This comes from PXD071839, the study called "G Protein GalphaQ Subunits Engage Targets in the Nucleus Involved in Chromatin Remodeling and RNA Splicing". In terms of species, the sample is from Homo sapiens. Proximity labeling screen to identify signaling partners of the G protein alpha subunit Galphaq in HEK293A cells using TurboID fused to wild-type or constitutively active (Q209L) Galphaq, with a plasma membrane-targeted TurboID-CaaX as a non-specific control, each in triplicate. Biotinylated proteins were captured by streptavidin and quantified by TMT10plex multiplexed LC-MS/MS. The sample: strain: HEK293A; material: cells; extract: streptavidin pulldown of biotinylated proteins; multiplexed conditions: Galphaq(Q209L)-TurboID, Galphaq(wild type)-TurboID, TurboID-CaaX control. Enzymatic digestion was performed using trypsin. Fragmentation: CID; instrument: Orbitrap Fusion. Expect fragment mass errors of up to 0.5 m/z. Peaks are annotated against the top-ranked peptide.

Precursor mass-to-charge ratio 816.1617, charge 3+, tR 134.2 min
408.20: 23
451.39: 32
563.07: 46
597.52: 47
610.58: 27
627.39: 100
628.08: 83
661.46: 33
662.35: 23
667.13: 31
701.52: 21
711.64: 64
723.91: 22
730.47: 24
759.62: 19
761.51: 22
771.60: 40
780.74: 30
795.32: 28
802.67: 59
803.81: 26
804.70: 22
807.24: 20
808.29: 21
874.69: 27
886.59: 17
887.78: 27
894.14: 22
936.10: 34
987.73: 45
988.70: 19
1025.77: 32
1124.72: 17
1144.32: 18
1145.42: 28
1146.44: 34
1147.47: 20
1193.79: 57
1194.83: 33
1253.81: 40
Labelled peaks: 451.39 y1 | 661.46 y3 | 1025.77 y7 | 1193.79 y9 | 597.52 y9^2+ | 730.47 y11^2+ | 761.51 b4 | 874.69 b5 | 987.73 b6 | 1124.72 b7 | 1253.81 b8 | 627.39 b8^2+ | 711.64 b10^2+ | 701.52 y4-17 | 667.13 b9-18^2+ | 563.07 b7^2+ or y13^3+ | 988.70 b6 M+1 | 1194.83 y9 M+1
Best hit: (+304.21)-DDILIIHEPAPLPGPLK(+304.21)
Estimated confidence: secure
Molecular formula: C102[13C]14H190N22[15N]4O30 | Bonds covered: 8 of 16 | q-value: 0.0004 | From protein: UPF0606 protein KIAA1549 (KIAA1549, Q9HCM3) | Residues: 1366-1382 | Species: Homo sapiens | Precursor neutral mass: 2445.463 Da | Order taken from the database: D1-L4, P9-A10, P11-G14, P15-L16